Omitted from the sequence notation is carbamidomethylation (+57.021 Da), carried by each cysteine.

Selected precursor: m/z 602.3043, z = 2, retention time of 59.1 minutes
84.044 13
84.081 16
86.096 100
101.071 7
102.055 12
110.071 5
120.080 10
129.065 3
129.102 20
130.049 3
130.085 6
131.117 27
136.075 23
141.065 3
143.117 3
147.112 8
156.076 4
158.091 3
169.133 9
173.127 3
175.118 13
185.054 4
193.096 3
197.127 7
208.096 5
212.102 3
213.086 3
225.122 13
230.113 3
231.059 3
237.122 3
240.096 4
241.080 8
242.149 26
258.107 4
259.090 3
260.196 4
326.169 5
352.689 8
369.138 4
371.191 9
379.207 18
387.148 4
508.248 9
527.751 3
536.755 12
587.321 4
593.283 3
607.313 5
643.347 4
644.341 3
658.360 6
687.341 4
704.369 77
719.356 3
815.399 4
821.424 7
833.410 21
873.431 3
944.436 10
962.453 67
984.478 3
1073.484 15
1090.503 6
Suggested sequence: IQEEPVEGFR (prob. 99%)
Modifications: none; Calculated monoisotopic mass: 1202.5932 Da; Error: +0.7 ppm; Protein match: UBE2R (MEDL_13984, A0A8S3QU54); Residues whose order the peaks leave open: G8-F9
Fragment ions: 84.044 [immonium E-H2O], 86.096 [immonium L/I], 101.071 [immonium Q], 102.055 [immonium E], 120.080 [immonium F], 158.091 [y_1-NH3], 169.133 [int(PV-CO)], 175.118 [y_1], 197.127 [int(PV)], 225.122 [b_2-NH3], 230.113 [int(QE-CO)], 240.096 [int(QE-H2O)], 241.080 [int(EE-H2O)], 242.149 [b_2], 258.107 [int(QE)], 259.090 [int(EE)], 326.169 [int(EPV)], 352.689 [y_6++], 369.138 [int(QEE-H2O)], 371.191 [b_3], 379.207 [y_3], 387.148 [int(QEE)], 508.248 [y_4], 536.755 [y_9-H2O++], 607.313 [y_5], 687.341 [y_6-NH3], 704.369 [y_6], 815.399 [y_7-H2O], 833.410 [y_7], 944.436 [y_8-H2O], 962.453 [y_8], 1073.484 [y_9-NH3], 1090.503 [y_9]

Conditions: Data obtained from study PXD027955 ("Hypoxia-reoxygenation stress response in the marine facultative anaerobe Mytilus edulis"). The sample material stems from Mytilus edulis. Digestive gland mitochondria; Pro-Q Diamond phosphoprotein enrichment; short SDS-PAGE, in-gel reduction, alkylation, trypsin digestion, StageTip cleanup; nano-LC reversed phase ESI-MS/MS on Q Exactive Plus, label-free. Sample conditions: material: digestive gland mitochondria; extract: phosphoprotein enrichment; treatment: hypoxia-reoxygenation (10 min anoxia, 15 min reoxygenation). The enzyme used for digestion was trypsin.